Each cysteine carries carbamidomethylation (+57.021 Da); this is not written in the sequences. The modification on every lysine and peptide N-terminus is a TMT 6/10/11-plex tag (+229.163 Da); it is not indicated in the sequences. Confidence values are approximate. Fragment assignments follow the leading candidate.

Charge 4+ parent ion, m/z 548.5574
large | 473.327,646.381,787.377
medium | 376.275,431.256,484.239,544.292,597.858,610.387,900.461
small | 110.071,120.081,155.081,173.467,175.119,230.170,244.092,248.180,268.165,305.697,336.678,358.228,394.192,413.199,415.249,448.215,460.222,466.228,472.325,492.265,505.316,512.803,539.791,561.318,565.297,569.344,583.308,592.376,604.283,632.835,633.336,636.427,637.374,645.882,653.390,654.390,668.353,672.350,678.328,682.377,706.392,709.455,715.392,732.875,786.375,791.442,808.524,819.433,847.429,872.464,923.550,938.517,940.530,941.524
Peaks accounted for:
- 376.275: y1 +K
- 473.327: y2 +P
- 610.387: y3 +H
- 305.697: y3++
- 709.455: y4 +V
- 808.524: y5 +V
- 923.550: y6 +D
- 512.803: y7++ +T
- 569.344: y8++ +L
- 597.858: y9++ +G
- 646.381: y10++ +P
- 431.256: y10+++
- 358.228: b1 +Q
- 415.249: b2 +G
- 544.292: b3 +E
- 672.350: b4 +Q
- 787.377: b5 +D
- 900.461: b6 +I
- 592.376: y3-H2O
- 637.374: y10-H2O++
- 872.464: a6
- 155.081: PG internal
- 244.092: QD internal
- 268.165: IPG internal
- 484.239: PGLTD internal
- 583.308: PGLTDV internal
- 110.071: imm. H
- 230.170: cleaved tag
Possible peptides:
  QGEQDIPGLTDVVHPK: 0.99
PTMs: only the fixed ones
Formula: C91[13C]8H161N23[15N]2O30
Share of listed intensity explained: 76%
Bond coverage: 15 of 15
Taxon: Chaetomium thermophilum
Precursor neutral mass: 2190.200 Da

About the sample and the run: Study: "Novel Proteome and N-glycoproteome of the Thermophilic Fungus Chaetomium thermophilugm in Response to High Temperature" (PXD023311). Species: Thermochaetoides thermophila. Sample conditions: strain: CGMCC 3.17990; material: mycelium; medium: CCM medium; time: 3 days growth; temperature: 30, 50 and 55 °C mixed in one TMT set; fraction: 13. Enzymatic digestion was performed using trypsin. Fragmentation by HCD; spectra measured on Q Exactive Plus.